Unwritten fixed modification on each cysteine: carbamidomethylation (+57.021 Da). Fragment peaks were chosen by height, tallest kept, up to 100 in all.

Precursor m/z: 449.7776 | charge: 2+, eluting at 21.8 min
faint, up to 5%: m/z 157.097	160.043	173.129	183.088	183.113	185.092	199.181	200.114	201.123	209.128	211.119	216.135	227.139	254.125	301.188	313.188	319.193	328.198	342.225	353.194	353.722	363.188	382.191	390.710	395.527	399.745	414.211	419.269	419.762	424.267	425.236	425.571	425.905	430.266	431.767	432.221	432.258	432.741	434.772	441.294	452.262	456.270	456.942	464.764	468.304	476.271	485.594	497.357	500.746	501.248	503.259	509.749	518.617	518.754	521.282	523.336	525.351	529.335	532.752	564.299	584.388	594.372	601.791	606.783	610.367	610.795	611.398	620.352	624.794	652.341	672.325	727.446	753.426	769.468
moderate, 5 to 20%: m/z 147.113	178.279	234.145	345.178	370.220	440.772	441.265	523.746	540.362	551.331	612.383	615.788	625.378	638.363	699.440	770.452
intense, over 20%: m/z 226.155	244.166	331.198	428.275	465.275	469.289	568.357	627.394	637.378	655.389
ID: (+43.01)-RAVVVSPK
ID confidence: 0.90
Mods: carbamylation on the N-terminus; Formula: C39H71N13O11; Precursor error: +1.2 ppm; Explained intensity: 68%; Backbone bonds with an ion: 6 of 7; Measured neutral mass: 897.541 Da
Annotated peaks: 147.113 = y1; 157.097 = internal SP-CO; 185.092 = internal SP; 200.114 = b1; 226.155 = y2-H2O; 227.139 = y2-NH3; 244.166 = y2; 254.125 = b2-NH3; 313.188 = y3-H2O; 319.193 = b6-H2O^2; 328.198 = b6^2; 331.198 = y3; 342.225 = a3; 353.194 = b3-NH3; 370.220 = b3; 430.266 = y4; 440.772 = parent-H2O^2; 441.265 = parent-NH3^2; 441.294 = a4; 452.262 = b4-NH3; 469.289 = b4; 529.335 = y5; 540.362 = a5; 551.331 = b5-NH3; 568.357 = b5; 627.394 = a6; 637.378 = b6-H2O; 638.363 = b6-NH3; 655.389 = b6; 699.440 = y7

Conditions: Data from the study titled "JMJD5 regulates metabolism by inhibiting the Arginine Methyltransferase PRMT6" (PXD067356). The study covers Homo sapiens and Mus musculus. The sample: genotype: JMJD5 wild type. Protein cleavage by trypsin. Setup: Orbitrap Fusion Lumos, HCD.